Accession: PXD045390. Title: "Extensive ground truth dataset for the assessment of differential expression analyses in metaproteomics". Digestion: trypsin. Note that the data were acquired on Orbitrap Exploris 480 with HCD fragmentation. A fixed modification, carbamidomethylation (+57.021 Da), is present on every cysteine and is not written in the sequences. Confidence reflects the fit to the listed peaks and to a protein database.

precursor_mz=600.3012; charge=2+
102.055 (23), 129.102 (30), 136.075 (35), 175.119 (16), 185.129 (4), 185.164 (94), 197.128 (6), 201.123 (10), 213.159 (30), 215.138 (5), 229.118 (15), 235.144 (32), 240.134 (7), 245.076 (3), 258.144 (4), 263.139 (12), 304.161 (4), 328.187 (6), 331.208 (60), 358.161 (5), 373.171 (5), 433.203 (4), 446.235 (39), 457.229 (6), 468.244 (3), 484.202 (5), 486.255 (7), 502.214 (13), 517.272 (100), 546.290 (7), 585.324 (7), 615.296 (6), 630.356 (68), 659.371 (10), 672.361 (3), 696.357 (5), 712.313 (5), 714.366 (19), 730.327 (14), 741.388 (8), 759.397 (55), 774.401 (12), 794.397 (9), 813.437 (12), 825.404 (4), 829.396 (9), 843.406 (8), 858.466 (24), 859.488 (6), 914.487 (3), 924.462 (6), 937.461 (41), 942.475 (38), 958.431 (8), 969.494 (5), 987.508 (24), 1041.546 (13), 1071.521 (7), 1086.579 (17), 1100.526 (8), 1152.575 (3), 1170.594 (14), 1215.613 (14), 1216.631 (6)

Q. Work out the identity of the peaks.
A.
  102.055 immonium E
  136.075 immonium Y
  175.119 y1
  235.144 a2
  263.139 b2
  304.161 y2
  433.203 y3
  546.290 y4
  659.371 y5
  774.401 y6
  937.461 y7
  1100.526 y8

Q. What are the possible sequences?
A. VYYDLLEER 99%
Likely also present: VIDEKEVEVEIADGVR, charge 3, m/z 600.65; its peaks: b2 213.159, b3 328.187, y3 331.208, y4 446.235, b4 457.229, y5 517.272, b5 585.324, y6 630.356, b6 714.366, y7 759.397, b7 813.437, y8 858.466, b8 942.475, y9 987.508, b9 1041.546, y10 1086.579, b10 1170.594, y11 1215.613